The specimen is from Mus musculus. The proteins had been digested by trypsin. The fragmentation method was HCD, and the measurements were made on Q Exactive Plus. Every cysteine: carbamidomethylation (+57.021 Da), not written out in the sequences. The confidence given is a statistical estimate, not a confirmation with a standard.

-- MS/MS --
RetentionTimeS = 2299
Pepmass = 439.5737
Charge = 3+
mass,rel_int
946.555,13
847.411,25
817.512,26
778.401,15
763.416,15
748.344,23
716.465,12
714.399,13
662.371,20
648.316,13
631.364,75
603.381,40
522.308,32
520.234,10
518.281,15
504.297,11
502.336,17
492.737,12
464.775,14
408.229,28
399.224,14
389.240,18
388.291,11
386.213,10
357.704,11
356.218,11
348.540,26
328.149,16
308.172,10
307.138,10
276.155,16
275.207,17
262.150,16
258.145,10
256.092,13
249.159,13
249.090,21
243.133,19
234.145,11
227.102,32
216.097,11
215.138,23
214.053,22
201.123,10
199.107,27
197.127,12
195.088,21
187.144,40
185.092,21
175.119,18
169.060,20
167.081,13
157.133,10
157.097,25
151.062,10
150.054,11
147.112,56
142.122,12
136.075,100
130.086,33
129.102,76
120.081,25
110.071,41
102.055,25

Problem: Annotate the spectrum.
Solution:
- 102.055: a1
- 129.102: y1-H2O
- 130.086: y1-NH3
- 147.112: y1
- 169.060: b2-H2O
- 256.092: b3-H2O
- 275.207: y2
- 328.149: internal PET
- 348.540: y9 3+
- 388.291: y3
- 464.775: y8-H2O 2+
- 502.336: y4
- 522.308: y9 2+
- 603.381: y5
- 716.465: y6
- 817.512: y7
- 946.555: y8

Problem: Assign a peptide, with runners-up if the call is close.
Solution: EGSPETLTNLKK (high)